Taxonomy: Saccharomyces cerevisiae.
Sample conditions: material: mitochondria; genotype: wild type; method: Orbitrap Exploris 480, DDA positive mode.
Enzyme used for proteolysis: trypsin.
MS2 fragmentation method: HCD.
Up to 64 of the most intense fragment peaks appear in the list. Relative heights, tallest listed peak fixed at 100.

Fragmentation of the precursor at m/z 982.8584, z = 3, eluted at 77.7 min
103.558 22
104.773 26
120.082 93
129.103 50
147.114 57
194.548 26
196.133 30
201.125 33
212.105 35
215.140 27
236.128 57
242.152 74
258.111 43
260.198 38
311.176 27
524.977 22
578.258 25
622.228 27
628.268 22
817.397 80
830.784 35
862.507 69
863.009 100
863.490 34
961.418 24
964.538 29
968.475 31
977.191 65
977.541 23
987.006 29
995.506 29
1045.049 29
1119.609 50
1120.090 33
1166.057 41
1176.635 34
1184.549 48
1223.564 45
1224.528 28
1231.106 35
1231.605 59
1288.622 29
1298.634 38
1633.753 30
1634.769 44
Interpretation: EDITHIEGNVDPVRDLSVVQDELILK
P(correct): 0.90
PTMs: none
Calculated mass: 2945.5346 Da
Intensity explained: 36%
Cleavages seen: 7 of 25
Species: Saccharomyces cerevisiae
Order not shown by the fragments: E1-I6, E7-D11, P12-V18, Q20-E22
Labelled peaks:
103.558 22 unknown
104.773 26 unknown
120.082 93 unknown
129.103 50 y1-H2O
147.114 57 y1
194.548 26 unknown
196.133 30 unknown
201.125 33 unknown
212.105 35 unknown
215.140 27 unknown
236.128 57 unknown
242.152 74 unknown
258.111 43 unknown
260.198 38 y2
311.176 27 unknown
524.977 22 unknown
578.258 25 b5-H2O
622.228 27 unknown
628.268 22 unknown
817.397 80 unknown
830.784 35 unknown
862.507 69 y15++
863.009 100 y15++ isotope
863.490 34 unknown
961.418 24 unknown
964.538 29 unknown
968.475 31 unknown
977.191 65 precursor-NH3+++
977.541 23 unknown
987.006 29 unknown
995.506 29 b18++
1045.049 29 b19++
1119.609 50 y20++
1120.090 33 unknown
1166.057 41 unknown
1176.635 34 unknown
1184.549 48 unknown
1223.564 45 b11
1224.528 28 unknown
1231.106 35 b22++
1231.605 59 b22++ isotope
1288.622 29 unknown
1298.634 38 unknown
1633.753 30 unknown
1634.769 44 unknown